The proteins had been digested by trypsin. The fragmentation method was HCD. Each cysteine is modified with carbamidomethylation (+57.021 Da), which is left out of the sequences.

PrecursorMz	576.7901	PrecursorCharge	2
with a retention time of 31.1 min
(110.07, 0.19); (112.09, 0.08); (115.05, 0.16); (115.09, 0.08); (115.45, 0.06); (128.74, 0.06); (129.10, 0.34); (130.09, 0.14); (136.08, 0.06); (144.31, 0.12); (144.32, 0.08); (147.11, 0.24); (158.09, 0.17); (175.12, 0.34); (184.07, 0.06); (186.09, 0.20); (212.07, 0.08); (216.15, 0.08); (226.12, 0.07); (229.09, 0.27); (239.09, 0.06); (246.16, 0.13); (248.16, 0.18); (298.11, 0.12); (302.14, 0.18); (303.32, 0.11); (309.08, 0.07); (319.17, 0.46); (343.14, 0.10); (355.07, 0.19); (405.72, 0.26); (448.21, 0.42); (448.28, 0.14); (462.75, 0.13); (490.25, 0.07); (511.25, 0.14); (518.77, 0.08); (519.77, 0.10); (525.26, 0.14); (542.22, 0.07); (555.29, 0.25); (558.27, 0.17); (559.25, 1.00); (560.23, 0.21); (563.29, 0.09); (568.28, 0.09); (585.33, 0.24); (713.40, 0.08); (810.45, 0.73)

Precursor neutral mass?
(m/z − 1.00728) × 2 = 1151.566 Da.

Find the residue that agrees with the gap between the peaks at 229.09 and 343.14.
The gap amounts to 114.05; the matching residue is asparagine (N) at residue mass 114.04.

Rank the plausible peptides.
[+43.0058]-ANNPQHSITK (prob. 0.85)

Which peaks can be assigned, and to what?
110.07: imm H, 115.05: b1, 129.10: y1-H2O, 130.09: y1-NH3, 147.11: y1, 212.07: b2-NH3, 229.09: b2, 248.16: y2, 343.14: b3, 405.72: y7 2+, 448.28: y4, 462.75: y8 2+, 511.25: y9-NH3 2+, 519.77: y9 2+, 563.29: internal-PQHSI, 568.28: precursor-NH3 2+, 585.33: y5, 713.40: y6, 810.45: y7